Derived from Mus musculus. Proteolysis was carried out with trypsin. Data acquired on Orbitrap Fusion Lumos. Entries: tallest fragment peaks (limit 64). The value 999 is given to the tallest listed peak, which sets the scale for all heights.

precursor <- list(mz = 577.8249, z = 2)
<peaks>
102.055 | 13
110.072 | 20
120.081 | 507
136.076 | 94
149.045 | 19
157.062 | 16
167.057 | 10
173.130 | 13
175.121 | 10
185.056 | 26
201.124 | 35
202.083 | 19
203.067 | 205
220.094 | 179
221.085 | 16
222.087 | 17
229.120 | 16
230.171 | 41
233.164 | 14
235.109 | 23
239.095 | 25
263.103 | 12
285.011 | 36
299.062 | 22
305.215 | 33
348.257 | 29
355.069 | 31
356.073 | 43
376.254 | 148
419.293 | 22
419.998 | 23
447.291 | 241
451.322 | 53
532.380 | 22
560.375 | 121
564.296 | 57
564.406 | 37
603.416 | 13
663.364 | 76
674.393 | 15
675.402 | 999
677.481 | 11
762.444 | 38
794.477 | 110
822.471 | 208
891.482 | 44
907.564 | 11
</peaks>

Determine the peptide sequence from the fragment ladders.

Precursor record: m/z 577.8249 | charge 2+ | neutral mass 1153.635 Da.

b fragments, read from the N-terminus, starting with one proton (1.007):
b1 376.254: +375.247 = A with the terminal +304.21
b2 447.291: +71.037 = A
b3 560.375: +113.084 = L/I
b4 675.402: +115.027 = D
b5 822.471: +147.069 = F
Going from the last b ion to the whole peptide (MH+ minus water): 314.16 = a gap, not read here

Together the steps give (tmtpro)-AALDF(314.16 Da), with each open stretch written as its mass. L stands for leucine or isoleucine, which have the same mass.

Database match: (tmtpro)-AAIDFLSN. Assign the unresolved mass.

Gap 314.16 -> LSN (314.159)
Its calculated mass is 1153.630 Da, and the precursor gives 1153.635.

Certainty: confident, 99%
Peak assignments:
ion	m/z
imm F	120.08
internal LS-CO	173.13
internal LS	201.12
y2-H2O	202.08
y2-NH3	203.07
y2	220.09
internal ID	229.12
internal DF-CO	235.11
internal DF	263.10
whole tag	305.22
a1	348.26
b1	376.25
a2	419.29
b2	447.29
a3	532.38
b3	560.38
b4	675.40
a5	794.48
b5	822.47